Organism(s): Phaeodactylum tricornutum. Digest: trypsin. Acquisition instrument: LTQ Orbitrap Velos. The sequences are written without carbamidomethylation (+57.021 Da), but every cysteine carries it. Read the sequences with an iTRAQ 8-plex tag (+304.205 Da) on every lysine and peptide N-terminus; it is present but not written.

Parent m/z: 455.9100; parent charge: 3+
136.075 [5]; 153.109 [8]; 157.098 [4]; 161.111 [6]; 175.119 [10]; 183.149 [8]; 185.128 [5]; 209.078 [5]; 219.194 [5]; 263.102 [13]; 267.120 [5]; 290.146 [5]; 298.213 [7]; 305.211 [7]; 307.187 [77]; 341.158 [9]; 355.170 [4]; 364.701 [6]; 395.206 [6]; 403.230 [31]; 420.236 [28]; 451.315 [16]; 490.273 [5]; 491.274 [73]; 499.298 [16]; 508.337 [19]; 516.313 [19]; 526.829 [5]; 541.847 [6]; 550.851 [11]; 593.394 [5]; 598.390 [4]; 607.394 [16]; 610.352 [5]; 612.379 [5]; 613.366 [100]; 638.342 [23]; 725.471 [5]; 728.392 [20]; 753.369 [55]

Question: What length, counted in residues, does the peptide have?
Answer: 9 residues long.

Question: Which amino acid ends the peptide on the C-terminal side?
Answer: R, arginine.

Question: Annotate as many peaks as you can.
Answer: {"175.12": "y1 +R", "290.15": "y2 +D", "403.23": "y3 +L", "516.31": "y4 +I", "613.37": "y5 +P", "307.19": "y5++", "728.39": "y6 +D", "364.70": "y6++", "420.24": "b1 +D", "491.27": "b2 +A", "638.34": "b3 +F", "753.37": "b4 +D", "610.35": "a3", "263.10": "int. FD", "305.21": "tag ion"}

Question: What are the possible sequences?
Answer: DAFDPILDR (prob. 90%)